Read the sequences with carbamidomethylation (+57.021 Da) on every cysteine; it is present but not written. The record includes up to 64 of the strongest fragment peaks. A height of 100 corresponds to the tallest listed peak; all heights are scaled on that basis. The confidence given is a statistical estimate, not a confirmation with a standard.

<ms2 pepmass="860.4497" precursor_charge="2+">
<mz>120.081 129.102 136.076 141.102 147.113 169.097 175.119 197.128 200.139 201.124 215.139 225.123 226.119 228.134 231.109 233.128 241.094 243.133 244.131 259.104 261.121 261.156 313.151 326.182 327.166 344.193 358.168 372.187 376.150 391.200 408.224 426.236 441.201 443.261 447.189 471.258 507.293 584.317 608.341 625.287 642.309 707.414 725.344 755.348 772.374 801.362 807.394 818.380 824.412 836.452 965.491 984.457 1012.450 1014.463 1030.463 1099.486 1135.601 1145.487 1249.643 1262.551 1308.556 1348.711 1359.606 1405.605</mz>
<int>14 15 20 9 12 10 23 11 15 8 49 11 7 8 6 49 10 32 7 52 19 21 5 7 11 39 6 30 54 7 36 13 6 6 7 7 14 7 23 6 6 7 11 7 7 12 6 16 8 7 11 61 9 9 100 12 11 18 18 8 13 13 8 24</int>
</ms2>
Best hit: GSNIVNGLEEVTVFNK, probability 99%
Modifications: none
Calculated monoisotopic mass: 1718.8839 Da
Mass error: +0.5 ppm
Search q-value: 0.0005
Order not fixed by the main ion series: G1-N3, G7-L8
Marked peaks: [(120.081, "F immonium"), (129.102, "y1-H2O"), (147.113, "y1"), (231.109, "a3"), (241.094, "b3-H2O"), (244.131, "y2-NH3"), (259.104, "b3"), (261.156, "y2"), (344.193, "a4"), (372.187, "b4"), (391.200, "y3-NH3"), (408.224, "y3"), (443.261, "a5"), (471.258, "b5"), (507.293, "y4"), (608.341, "y5"), (707.414, "y6"), (836.452, "y7"), (965.491, "y8"), (1135.601, "y10"), (1249.643, "y11"), (1348.711, "y12")]

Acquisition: Species listed for the study: Spodoptera frugiperda and Trichoplusia ni. Experimental condition: strain: Sf21; material: cells; extract: tryptic peptides, high pH reversed-phase prefractionated; method: MaxQuant Andromeda peak list, HCD FTMS. The protease used was trypsin. Multiply charged fragments may be listed at their singly charged m/z, since the data were charge-deconvoluted.